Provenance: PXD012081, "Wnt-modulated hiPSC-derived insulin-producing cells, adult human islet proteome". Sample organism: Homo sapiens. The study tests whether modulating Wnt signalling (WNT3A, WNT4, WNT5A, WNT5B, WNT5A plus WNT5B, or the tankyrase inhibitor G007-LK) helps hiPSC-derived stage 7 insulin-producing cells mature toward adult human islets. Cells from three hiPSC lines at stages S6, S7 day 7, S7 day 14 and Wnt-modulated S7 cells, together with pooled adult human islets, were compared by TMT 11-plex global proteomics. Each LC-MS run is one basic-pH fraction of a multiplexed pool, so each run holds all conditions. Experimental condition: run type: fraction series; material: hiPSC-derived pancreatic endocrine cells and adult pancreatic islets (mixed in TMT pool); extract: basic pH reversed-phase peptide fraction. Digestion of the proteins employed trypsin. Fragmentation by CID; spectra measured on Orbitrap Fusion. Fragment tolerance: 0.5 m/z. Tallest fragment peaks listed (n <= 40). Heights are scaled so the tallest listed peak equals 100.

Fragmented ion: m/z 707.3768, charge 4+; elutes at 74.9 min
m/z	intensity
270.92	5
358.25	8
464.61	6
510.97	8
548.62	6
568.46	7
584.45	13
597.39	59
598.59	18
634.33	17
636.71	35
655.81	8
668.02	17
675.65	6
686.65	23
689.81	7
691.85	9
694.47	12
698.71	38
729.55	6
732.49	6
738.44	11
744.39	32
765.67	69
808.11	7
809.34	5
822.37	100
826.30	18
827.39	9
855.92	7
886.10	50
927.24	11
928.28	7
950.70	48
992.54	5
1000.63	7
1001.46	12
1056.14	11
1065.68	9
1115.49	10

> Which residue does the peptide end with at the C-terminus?
Arginine, written R.

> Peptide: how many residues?
It contains 20 residues.

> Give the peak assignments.
597.39: y_5, 826.30: y_7 +QT, 927.24: y_8 +T, 358.25: b_1 +[TMT6plex]-Q, 568.46: b_3 +PI, 636.71: b_7^2, 765.67: b_9^2 +EE, 822.37: b_10^2 +I, 886.10: b_11^2 +Q, 950.70: b_12^2 +E, 1001.46: b_13^2 +T, 1115.49: b_15^2 +QT, 855.92: b_18^3 +PTH, 1056.14: b_14-18^2, 598.59: y_5 isotope, 827.39: y_7 isotope, 928.28: y_8 isotope

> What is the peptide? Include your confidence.
[TMT6plex]-QPISC[Carbamidomethyl]VK[TMT6plex]EEIQETQTPTHSR, near certain